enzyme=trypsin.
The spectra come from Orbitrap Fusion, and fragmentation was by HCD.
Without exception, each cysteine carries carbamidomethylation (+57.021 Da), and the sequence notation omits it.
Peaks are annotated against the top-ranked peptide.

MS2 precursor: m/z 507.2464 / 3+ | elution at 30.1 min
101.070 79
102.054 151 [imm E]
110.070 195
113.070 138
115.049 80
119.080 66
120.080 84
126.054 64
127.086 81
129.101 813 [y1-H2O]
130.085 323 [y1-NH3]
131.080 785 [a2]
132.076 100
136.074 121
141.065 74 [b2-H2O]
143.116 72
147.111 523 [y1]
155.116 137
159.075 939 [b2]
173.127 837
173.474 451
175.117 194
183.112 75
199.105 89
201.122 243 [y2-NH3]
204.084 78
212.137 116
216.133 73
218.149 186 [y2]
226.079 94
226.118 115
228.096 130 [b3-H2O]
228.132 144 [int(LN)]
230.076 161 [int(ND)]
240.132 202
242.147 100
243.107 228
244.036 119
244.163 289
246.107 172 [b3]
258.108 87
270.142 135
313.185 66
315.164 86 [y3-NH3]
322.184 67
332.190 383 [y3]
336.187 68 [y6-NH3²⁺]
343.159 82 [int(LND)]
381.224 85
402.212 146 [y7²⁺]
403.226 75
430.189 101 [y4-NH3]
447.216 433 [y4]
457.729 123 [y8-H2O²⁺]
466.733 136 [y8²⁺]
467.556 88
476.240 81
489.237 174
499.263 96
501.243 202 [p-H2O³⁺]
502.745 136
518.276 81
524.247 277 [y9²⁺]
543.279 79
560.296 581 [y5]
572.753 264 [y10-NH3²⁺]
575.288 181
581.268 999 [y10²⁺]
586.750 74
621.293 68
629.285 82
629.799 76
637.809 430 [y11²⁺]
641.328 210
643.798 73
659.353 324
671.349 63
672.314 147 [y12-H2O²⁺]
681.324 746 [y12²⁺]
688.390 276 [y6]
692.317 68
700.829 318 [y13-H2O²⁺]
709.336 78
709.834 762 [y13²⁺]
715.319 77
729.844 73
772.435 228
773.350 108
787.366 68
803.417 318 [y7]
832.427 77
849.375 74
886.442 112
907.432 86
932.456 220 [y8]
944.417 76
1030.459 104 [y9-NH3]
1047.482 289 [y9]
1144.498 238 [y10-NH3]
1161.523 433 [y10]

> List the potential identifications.
TGSLNDEDKLDNAK (very high, 99%)

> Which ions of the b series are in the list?
b2 and b3.

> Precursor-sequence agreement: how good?
m/z (calc) = 507.2460; error = +0.8 ppm.

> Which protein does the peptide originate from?
Plastin-3 (ROHU_022594, A0A498MZT6), residues 571 to 584; it is shared, with other genes numbering 1.

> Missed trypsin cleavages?
Missed cleavages: 1; C-terminal to K9.